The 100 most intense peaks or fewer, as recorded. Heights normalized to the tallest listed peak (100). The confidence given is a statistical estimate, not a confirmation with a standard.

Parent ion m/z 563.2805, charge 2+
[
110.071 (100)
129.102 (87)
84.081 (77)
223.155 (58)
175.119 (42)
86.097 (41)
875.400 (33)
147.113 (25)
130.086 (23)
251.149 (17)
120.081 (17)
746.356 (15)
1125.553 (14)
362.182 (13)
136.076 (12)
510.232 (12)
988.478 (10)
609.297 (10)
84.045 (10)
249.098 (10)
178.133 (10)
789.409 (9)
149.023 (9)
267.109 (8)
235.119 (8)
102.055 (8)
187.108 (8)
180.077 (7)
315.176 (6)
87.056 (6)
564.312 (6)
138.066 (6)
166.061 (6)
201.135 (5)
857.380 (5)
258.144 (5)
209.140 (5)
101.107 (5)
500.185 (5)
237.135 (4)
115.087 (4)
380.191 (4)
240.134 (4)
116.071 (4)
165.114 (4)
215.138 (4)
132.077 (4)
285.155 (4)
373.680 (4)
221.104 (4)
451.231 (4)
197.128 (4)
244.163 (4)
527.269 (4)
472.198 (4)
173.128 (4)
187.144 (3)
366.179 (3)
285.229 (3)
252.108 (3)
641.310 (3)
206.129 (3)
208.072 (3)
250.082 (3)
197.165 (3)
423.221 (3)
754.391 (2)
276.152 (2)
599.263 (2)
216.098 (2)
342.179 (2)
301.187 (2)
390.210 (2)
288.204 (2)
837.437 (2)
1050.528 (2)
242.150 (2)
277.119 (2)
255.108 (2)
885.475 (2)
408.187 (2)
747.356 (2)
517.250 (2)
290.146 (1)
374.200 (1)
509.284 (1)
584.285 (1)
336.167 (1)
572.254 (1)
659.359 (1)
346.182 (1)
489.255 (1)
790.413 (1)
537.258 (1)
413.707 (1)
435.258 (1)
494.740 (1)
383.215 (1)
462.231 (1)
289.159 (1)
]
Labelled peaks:
175.12,y1 +R
290.15,y2 +D
510.23,y4 +GY
609.30,y5 +V
746.36,y6 +H
373.68,y6^2+
875.40,y7 +E
988.48,y8 +I
494.74,y8^2+
251.15,b2 +HI
380.19,b3 +E
517.25,b4 +H
857.38,y7-H2O
362.18,b3-H2O
223.16,a2
489.26,a4
209.14,internal HV-CO
237.14,internal HV
249.10,internal EH-H2O
267.11,internal EH
366.18,internal EHV
84.05,immonium E-H2O
86.10,immonium L/I
102.06,immonium E
110.07,immonium H
136.08,immonium Y
747.36,y6 13C
Candidate: HIEHVGYDR
Probability: 0.90
Precursor error: +9.0 ppm | Bond coverage: 7 of 8 | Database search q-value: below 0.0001

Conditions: The analysed material came from Schistosoma mansoni. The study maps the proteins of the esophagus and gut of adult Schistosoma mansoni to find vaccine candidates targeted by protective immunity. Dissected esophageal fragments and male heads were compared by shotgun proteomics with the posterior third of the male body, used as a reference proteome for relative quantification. Recorded for this sample: material: male head; time: adult, 45 days after mouse infection; sex: male. Digestion protease: trypsin.